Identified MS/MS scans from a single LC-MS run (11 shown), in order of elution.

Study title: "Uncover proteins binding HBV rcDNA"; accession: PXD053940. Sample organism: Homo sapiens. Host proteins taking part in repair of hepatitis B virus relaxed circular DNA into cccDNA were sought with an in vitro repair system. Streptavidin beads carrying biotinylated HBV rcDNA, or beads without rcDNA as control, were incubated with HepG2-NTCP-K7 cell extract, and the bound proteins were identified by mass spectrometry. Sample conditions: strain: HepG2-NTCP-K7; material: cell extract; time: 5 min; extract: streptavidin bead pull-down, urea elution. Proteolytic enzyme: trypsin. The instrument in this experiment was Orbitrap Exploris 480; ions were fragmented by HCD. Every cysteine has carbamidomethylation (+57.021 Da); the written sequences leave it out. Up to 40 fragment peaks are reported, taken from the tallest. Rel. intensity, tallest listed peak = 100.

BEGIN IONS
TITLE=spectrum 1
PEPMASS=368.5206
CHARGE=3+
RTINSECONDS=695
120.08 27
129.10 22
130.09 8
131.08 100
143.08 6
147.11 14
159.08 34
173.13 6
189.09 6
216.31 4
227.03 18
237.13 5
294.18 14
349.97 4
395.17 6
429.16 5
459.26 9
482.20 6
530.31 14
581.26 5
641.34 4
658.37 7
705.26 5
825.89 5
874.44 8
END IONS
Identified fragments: 147.11: y1 +K; 294.18: y2 +F; 530.31: y4 +HV; 658.37: y5 +Q; 874.44: y7 +SE; 159.08: b2 +SA; 129.10: y1-H2O; 130.09: y1-NH3; 641.34: y5-NH3; 131.08: a2; 143.08: internal AA; 237.13: internal HV; 395.17: internal EQH; 120.08: imm F
Top hit: SAASEQHVFK, probability 0.99
Mods: none | Intensity explained: 78%

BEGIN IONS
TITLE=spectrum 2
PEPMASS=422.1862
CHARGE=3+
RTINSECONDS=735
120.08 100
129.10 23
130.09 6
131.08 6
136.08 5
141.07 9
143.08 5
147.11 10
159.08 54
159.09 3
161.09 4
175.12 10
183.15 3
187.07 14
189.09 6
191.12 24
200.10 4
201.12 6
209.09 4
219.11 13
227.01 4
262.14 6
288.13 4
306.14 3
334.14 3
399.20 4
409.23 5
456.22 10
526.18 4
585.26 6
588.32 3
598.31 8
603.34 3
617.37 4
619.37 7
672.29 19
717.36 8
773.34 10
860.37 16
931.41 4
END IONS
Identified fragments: 147.11: y1 +K; 262.14: y2 +D; 399.20: y3 +H; 200.10: y3²⁺; 456.22: y4 +G; 585.26: y5 +E; 672.29: y6 +S; 773.34: y7 +T; 860.37: y8 +S; 931.41: y9 +A; 187.07: b2 +DA; 334.14: b3 +F; 129.10: y1-H2O; 130.09: y1-NH3; 159.08: a2; 306.14: a3; 161.09: internal ST-CO; 189.09: internal ST; 191.12: internal AF-CO; 219.11: internal AF; 120.08: imm F
Top hit: DAFASTSEGHDK, probability 0.99
Mods: none | Intensity explained: 77%

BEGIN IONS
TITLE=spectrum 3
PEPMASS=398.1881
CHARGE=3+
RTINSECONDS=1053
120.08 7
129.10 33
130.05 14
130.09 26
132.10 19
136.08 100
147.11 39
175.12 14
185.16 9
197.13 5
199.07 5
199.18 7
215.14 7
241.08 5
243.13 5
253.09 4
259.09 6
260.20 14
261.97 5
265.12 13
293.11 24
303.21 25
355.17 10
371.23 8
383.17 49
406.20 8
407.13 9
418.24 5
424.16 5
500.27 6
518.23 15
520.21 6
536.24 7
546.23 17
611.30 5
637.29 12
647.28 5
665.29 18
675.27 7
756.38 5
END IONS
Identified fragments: 147.11: y1 +K; 259.09: b2 +EE; 675.27: b5 +MER; 129.10: y1-H2O; 130.09: y1-NH3; 371.23: y3-H2O; 500.27: y4-H2O; 241.08: b2-H2O; 647.28: a5
Top hit: EEMERELEK, probability 0.85
Mods: none | Intensity explained: 23%

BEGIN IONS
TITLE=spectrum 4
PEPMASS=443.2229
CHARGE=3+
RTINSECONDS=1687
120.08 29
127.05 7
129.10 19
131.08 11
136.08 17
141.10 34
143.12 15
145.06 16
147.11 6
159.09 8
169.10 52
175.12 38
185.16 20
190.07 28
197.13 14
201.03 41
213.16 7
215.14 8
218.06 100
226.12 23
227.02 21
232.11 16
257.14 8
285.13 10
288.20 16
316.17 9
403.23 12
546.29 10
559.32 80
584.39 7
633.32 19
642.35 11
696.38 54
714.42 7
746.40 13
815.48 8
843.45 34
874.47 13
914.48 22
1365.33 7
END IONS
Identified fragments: 175.12: y1 +R; 403.23: y3 +VE; 559.32: y5 +GV; 696.38: y6 +H; 843.45: y7 +F; 914.48: y8 +A; 218.06: b2 +GC; 190.07: a2; 141.10: internal PA-CO; 169.10: internal PA; 197.13: internal VP; 257.14: internal FH-CO; 285.13: internal FH; 316.17: internal PAF; 120.08: imm F
Top hit: GCVPAFHGVVER, probability 0.99
Mods: only the fixed ones | Intensity explained: 60%

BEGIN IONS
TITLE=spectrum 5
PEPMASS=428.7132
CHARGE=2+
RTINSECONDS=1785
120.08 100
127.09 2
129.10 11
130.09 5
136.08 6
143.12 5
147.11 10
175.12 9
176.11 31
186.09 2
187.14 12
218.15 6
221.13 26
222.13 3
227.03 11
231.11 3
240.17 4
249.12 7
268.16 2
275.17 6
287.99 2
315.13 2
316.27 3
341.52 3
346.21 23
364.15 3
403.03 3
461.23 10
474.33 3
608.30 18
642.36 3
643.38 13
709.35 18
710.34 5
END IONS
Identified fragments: 147.11: y1 +K; 218.15: y2 +A; 275.17: y3 +G; 346.21: y4 +A; 461.23: y5 +D; 608.30: y6 +F; 709.35: y7 +T; 249.12: b2 +FT; 129.10: y1-H2O; 130.09: y1-NH3; 231.11: b2-H2O; 221.13: a2; 364.15: internal TFD; 120.08: imm F
Top hit: FTFDAGAK, probability 0.99
Mods: none | Intensity explained: 66%

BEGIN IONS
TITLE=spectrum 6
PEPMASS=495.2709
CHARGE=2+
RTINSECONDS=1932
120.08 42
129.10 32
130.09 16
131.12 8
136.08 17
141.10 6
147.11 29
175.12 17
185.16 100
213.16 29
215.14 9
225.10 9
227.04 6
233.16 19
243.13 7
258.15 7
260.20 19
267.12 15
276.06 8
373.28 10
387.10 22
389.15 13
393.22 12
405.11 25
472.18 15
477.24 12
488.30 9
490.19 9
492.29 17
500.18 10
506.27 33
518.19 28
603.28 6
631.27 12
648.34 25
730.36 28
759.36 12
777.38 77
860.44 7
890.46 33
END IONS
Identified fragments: 147.11: y1 +K; 260.20: y2 +I; 373.28: y3 +I; 488.30: y4 +D; 648.34: y5 +C; 777.38: y6 +E; 890.46: y7 +L; 213.16: b2 +VL; 129.10: y1-H2O; 130.09: y1-NH3; 759.36: y6-H2O; 185.16: a2; 215.14: internal LE-CO; 243.13: internal LE; 276.06: internal CD; 387.10: internal ECD-H2O; 389.15: internal CDI; 405.11: internal ECD; 518.19: internal LECD
Top hit: VLECDIIK, probability 0.99
Mods: only the fixed ones | Intensity explained: 62%

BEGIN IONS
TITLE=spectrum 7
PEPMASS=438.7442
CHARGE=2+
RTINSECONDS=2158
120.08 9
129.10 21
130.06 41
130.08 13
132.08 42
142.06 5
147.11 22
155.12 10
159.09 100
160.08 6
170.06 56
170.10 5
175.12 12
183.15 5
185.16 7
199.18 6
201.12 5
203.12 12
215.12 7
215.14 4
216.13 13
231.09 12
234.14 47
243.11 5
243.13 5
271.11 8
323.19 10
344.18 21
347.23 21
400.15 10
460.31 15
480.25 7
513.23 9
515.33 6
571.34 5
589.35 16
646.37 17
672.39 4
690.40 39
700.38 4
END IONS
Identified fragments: 147.11: y1 +K; 234.14: y2 +S; 347.23: y3 +L; 460.31: y4 +L; 589.35: y5 +E; 690.40: y6 +T; 129.10: y1-H2O; 130.08: y1-NH3; 216.13: y2-H2O; 571.34: y5-H2O; 672.39: y6-H2O; 201.12: internal LS; 215.14: internal EL-CO; 243.13: internal EL; 344.18: internal TEL; 159.09: imm W
Top hit: WTELLSK, probability 0.99
Mods: none | Intensity explained: 53%

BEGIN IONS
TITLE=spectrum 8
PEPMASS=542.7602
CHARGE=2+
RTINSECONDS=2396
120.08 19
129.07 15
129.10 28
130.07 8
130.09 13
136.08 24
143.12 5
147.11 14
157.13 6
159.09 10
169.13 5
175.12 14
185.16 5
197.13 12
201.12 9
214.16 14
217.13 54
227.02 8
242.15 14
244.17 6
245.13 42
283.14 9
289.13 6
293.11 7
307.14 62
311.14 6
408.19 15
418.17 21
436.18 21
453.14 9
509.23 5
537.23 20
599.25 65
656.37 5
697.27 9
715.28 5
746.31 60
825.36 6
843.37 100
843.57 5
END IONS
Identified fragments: 147.11: y1 +K; 307.14: y2 +C; 436.18: y3 +E; 599.25: y4 +Y; 746.31: y5 +F; 843.37: y6 +P; 129.07: b2 +GA; 242.15: b3 +I; 129.10: y1-H2O; 130.09: y1-NH3; 289.13: y2-H2O; 418.17: y3-H2O; 825.36: y6-H2O; 214.16: a3; 217.13: internal PF-CO; 245.13: internal PF; 283.14: internal FY-CO; 293.11: internal YE; 311.14: internal FY; 408.19: internal PFY; 453.14: internal YEC; 537.23: internal PFYE; 697.27: internal PFYEC; 120.08: imm F; 136.08: imm Y
Top hit: GAIPFYECK, probability 0.99
Mods: only the fixed ones | Intensity explained: 86%

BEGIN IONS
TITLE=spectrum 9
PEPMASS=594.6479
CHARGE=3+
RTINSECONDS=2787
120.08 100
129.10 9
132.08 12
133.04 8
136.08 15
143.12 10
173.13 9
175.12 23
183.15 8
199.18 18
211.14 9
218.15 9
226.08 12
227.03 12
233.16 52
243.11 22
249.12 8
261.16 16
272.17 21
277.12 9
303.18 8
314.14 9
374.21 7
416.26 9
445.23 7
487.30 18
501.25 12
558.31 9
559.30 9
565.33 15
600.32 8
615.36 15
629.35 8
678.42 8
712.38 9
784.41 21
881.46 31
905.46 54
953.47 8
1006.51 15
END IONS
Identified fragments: 218.15: y2 +AK; 565.33: y5 +FSL; 678.42: y6 +I; 953.47: y8 +DC; 445.23: b4; 558.31: b5 +L; 629.35: b6 +A; 129.10: y1-H2O; 712.38: b7-H2O; 143.12: a2; 120.08: imm F; 133.04: imm C(cam)
Top hit: AVHHLATVDCIFSLAK, probability 0.90
Mods: only the fixed ones | Intensity explained: 30%
Probably co-isolated: FLFENQTPAHVYYR/3 at m/z 595.63, with 175.12: y1; 261.16: b2; 501.25: y3; 600.32: y4; 905.46: y7; 1006.51: y8

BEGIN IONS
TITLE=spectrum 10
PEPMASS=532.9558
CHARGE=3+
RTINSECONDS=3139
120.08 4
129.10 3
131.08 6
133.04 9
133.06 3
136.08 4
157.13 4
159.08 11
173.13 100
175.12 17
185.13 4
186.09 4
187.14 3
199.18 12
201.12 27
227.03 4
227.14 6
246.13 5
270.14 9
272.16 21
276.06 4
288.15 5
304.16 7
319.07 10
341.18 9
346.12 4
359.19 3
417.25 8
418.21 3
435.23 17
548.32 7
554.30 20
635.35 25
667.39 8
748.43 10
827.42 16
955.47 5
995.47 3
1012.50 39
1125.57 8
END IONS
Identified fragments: 175.12: y1 +R; 304.16: y2 +E; 417.25: y3 +I; 554.30: y4 +H; 667.39: y5 +I; 827.42: y6 +C; 955.47: y7 +Q; 1012.50: y8 +G; 1125.57: y9 +I; 201.12: b2 +SL; 288.15: b3 +S; 359.19: b4 +A; 995.47: y8-NH3; 270.14: b3-H2O; 341.18: b4-H2O; 173.13: a2; 131.08: internal SA-CO; 157.13: internal AL-CO; 159.08: internal SA; 185.13: internal AL; 186.09: internal GQ; 272.16: internal LSA; 346.12: internal GQC; 133.04: imm C(cam)
Top hit: SLSALIGQCIHIER, probability 0.99
Mods: only the fixed ones | Intensity explained: 74%

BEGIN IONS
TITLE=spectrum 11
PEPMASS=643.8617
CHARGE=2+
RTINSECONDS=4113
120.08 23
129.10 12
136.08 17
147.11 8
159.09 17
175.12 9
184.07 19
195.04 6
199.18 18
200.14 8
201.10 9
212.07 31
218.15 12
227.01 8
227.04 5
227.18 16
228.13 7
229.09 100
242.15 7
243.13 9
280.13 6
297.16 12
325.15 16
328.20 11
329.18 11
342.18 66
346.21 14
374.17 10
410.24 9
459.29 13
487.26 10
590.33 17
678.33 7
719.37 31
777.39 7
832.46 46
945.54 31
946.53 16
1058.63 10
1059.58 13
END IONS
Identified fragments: 147.11: y1 +K; 218.15: y2 +A; 346.21: y3 +Q; 459.29: y4 +L; 590.33: y5 +M; 719.37: y6 +E; 832.46: y7 +I; 945.54: y8 +L; 1058.63: y9 +L; 229.09: b2 +NN; 342.18: b3 +L; 129.10: y1-H2O; 200.14: y2-H2O; 328.20: y3-H2O; 329.18: y3-NH3; 212.07: b2-NH3; 325.15: b3-NH3; 201.10: a2; 199.18: internal LL-CO; 227.18: internal LL; 228.13: internal NL; 242.15: internal LQ; 243.13: internal IE; 374.17: internal IEM; 487.26: internal LIEM
Top hit: NNLLIEMLQAK, probability 0.99
Mods: none | Intensity explained: 75%